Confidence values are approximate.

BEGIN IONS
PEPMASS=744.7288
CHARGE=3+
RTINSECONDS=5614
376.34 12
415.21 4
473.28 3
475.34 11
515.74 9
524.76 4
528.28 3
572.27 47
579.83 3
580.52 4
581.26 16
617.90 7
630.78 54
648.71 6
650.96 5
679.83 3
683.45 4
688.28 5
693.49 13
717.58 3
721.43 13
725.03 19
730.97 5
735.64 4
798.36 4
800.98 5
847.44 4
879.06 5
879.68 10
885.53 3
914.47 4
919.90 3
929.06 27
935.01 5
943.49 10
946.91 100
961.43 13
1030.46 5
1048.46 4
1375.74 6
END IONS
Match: [+229.1629]-SSSETILSSLAGS[+79.9663]DIVK[+229.1629] (very weak); else [+229.1629]-SSSETILS[+79.9663]SLAGSDIVK[+229.1629] (very weak); else [+229.1629]-SSSETILSS[+79.9663]LAGSDIVK[+229.1629] (very weak); else [+229.1629]-SSS[+79.9663]ETILSSLAGSDIVK[+229.1629] (very weak)
Localization is not certain.
Measured neutral mass: 2231.165 Da
Labelled peaks (top candidate):
y1	376.34
y6-H3PO4²⁺	415.21
b3-H2O	473.28
y2	475.34
b10²⁺	617.90
y11-H3PO4²⁺	650.96
a5	693.49
b5	721.43
b15²⁺	879.68
b16²⁺	929.06

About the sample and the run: Species sampled: Homo sapiens. Sample details: strain: HEK293T; material: cells; extract: phosphopeptide enrichment (Fe-NTA); fraction: 6. The proteins underwent trypsin digestion. The fragmentation method was CID, and the measurements were made on Orbitrap Fusion Lumos. Fragment tolerance: 0.5 m/z.